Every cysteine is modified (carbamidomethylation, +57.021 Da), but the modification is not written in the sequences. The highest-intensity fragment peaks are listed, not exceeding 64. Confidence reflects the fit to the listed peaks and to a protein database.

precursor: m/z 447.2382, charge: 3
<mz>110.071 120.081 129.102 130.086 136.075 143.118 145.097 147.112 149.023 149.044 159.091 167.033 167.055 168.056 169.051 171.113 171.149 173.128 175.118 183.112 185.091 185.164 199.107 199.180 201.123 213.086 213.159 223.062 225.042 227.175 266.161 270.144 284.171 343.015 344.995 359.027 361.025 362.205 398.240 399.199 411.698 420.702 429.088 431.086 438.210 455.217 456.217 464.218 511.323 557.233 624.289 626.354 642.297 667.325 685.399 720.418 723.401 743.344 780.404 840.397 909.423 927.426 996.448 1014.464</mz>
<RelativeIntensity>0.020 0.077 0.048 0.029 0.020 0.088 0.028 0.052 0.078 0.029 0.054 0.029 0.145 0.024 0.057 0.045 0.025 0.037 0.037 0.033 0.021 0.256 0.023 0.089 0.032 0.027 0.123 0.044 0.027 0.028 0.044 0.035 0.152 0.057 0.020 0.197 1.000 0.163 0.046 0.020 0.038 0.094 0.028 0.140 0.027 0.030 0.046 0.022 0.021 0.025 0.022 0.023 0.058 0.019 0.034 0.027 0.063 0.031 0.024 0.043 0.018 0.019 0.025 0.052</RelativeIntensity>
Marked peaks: 110.071 imm. H, 129.102 y1-H2O, 130.086 y1-NH3, 147.112 y1, 159.091 imm. W, 185.164 a2, 213.159 b2, 266.161 y2-H2O, 284.171 y2, 399.199 y3, 411.698 y7-H2O(2+), 420.702 y7(2+), 438.210 y4-H2O, 455.217 y8-H2O(2+), 456.217 y4, 464.218 y8(2+), 557.233 PTWGN(deam) internal, 642.297 y5, 743.344 y6, 840.397 y7, 909.423 y8-H2O, 927.426 y8, 996.448 y9-H2O, 1014.464 y9
Leading candidate: VLISSPTWGN(deam)HK
Estimated confidence: 99%
Mods: deamidation on N10
Formula: C61H94N16O18
Theoretical neutral mass: 1338.6932 Da
Precursor mass error: -0.3 ppm
Share of listed intensity explained: 31%
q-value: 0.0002
Precursor neutral mass: 1338.693 Da

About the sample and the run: Material from Marchantia polymorpha was analysed. The proteins were cleaved with trypsin. The peptide ions were fragmented by HCD; the mass spectrometer was Q Exactive Plus.